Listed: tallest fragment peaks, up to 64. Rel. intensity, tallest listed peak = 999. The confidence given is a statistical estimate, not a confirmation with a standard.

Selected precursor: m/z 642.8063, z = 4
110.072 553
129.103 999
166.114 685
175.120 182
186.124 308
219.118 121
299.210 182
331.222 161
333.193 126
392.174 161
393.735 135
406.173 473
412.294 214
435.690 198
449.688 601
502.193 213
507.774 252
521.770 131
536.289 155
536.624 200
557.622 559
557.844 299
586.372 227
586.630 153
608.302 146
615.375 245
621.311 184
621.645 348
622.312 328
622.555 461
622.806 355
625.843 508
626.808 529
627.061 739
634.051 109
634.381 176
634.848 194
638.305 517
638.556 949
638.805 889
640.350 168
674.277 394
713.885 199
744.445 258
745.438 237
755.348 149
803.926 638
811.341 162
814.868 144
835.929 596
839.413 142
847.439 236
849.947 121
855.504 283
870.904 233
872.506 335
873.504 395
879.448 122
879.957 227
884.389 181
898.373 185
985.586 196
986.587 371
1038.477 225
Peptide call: RDDDATHSPM[Oxidation]FHQVEGLAVDRR
Assignment confidence: probable
Modifications: oxidation on M10
Calculated monoisotopic mass: 2567.1935 Da
Precursor mass error: +1.0 ppm
Share of listed intensity explained: 50%
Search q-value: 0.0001
Source protein: Phenylalanine--tRNA ligase alpha subunit (pheS, A0A1M6F6U9)
Precursor neutral mass: 2567.196 Da
Order not fixed by the main ion series: R1-D4, A5-T6, P9-M10, H12-E15, G16-D20
Peak annotations: Imm-H 110.07, y2²⁺ 166.11, y1 175.12, y2 331.22, y7²⁺ 393.74, b7²⁺ 406.17, b8²⁺ 449.69, b4 502.19, y14³⁺ 557.62, y15³⁺ 586.63, precursor-CH4SO⁴⁺ 626.81, precursor-CH4SO⁴⁺+i 627.06, precursor-H2O⁴⁺ 638.31, precursor-NH3⁴⁺ 638.56, precursor-NH3⁴⁺+i 638.81, y11²⁺ 640.35, b6 674.28, y12²⁺ 713.89, y14-CH4SO²⁺ 803.93, b7 811.34, y14²⁺ 835.93, y15²⁺ 879.45, y15²⁺+i 879.96, b8 898.37
Further peaks fit a co-eluting peptide: LGKLQAQLVTGR [z=2] - b3 299.21, y3 333.19, b4 412.29, y7 744.45, y9 985.59

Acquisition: organism=Desulfofundulus sp. TPOSR. Recorded for this sample: strain: TPOSR (DSM 110707); genome: GCF_011393055.1; material: cells; treatment: lactate (20 mM) as electron donor; time: mid-exponential phase. Proteins were digested with trypsin. The spectra come from Orbitrap Exploris 480, and fragmentation was by HCD.